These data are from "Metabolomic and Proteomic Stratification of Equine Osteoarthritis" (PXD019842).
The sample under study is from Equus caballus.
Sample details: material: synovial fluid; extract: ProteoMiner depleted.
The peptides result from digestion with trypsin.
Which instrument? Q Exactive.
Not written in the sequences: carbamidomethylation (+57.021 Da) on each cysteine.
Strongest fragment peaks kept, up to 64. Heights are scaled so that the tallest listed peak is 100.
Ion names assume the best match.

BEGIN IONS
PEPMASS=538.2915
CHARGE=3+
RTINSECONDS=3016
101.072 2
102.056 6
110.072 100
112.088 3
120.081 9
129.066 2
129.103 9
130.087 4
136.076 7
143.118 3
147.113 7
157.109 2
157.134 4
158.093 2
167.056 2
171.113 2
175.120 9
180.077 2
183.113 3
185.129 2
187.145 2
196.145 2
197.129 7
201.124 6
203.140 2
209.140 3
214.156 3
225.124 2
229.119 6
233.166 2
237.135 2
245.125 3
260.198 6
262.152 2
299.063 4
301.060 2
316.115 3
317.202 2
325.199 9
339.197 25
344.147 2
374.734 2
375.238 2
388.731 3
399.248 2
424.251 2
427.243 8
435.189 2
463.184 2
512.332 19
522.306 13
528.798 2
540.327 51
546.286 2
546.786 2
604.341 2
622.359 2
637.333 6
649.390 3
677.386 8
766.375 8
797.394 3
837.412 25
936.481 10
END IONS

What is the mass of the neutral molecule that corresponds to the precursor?
1611.853 Da, which is the difference m/z − 1.00728 multiplied by 3.

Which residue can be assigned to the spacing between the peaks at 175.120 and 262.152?
The step is 87.032; serine (S) has residue mass 87.032 and matches it.

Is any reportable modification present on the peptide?
No, nothing to report.

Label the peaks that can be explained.
- y1, 175.120
- y2, 262.152
- y3, 375.238
- y4, 522.306
- y5, 637.333
- y6, 766.375
- y7, 837.412
- y8, 936.481
- b4, 427.243
- b5, 540.327
- b6, 677.386
- b6²⁺, 339.197
- b7²⁺, 388.731
- b8²⁺, 424.251
- b10²⁺, 546.286
- y1-H2O, 157.109
- y1-NH3, 158.093
- y2-NH3, 245.125
- a4, 399.248
- a5, 512.332
- a6, 649.390
- internal-VA-CO, 143.118
- internal-AL-CO, 157.134
- internal-VA, 171.113
- internal-IS-H2O, 183.113
- internal-AL, 185.129
- internal-IS, 201.124
- internal-HV-CO, 209.140
- internal-HV, 237.135
- internal-AED, 316.115
- internal-AEDF, 463.184
- immonium Q, 101.072
- immonium E, 102.056
- immonium H, 110.072
- immonium R-NH3, 112.088
- immonium F, 120.081
- b10²⁺ isotope, 546.786

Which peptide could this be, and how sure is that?
RQAALHVAEDFISR
P(correct): 99%